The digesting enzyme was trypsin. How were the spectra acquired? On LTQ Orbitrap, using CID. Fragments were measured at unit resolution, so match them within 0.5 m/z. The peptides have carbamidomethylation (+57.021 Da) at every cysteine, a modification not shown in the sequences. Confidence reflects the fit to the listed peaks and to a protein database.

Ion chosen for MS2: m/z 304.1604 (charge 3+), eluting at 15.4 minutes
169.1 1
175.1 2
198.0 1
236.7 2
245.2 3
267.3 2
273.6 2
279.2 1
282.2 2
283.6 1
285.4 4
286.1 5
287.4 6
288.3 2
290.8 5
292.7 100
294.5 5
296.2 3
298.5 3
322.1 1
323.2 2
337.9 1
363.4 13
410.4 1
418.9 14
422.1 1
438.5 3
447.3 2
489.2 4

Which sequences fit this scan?
1. GQHVWQR (prob. 98%)

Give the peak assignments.
418.9: y6-NH3++; 363.4: y5++; 489.2: y3; 245.2: y3++; 175.1: y1

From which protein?
Metabotropic glutamate receptor 1 (Grm1, P97772), residues 906 to 912.

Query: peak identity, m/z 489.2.
Assignment for m/z 489.2: y3, i.e. the last 3 residues (WQR), charge 1+.

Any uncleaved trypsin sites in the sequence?
Zero.

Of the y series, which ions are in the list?
y1, y3 and y5.